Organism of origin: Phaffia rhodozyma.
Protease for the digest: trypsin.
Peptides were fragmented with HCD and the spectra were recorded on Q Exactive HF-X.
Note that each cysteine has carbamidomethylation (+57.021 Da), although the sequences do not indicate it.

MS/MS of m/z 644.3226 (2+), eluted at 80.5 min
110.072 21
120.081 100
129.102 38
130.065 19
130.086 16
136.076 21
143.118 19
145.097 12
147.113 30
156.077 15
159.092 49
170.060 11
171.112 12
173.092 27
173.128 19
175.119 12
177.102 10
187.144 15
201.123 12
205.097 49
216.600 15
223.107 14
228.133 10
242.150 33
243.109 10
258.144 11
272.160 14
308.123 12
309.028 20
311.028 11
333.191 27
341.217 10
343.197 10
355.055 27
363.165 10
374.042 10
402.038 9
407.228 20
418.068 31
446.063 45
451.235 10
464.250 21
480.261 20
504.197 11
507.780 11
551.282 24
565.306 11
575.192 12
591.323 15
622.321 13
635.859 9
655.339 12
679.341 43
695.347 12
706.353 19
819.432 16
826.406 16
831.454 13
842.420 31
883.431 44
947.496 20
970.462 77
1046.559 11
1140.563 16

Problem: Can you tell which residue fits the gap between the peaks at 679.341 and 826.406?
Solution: The step is 147.065; phenylalanine (F) has residue mass 147.068 and matches it.

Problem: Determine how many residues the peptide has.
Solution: Peptide length = 13 residues.

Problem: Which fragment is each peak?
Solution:
ion	m/z
y1 +K	147.113
y3 +PY	407.228
y4 +G	464.250
y5 +S	551.282
y6 +A	622.321
y7 +G	679.341
y8 +F	826.406
y9 +G	883.431
y10 +S	970.462
y12 +GL	1140.563
b2 +FG	205.097
y1-H2O	129.102
y1-NH3	130.086
a2	177.102
internal-GLS	258.144
internal-FGAS	363.165
F immonium	120.081
Y immonium	136.076

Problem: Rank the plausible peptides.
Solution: FGLSGFGASGPYK (confidence 99%)

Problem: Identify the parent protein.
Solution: Transketolase (A0A0F7SRS6), residues 629 to 641.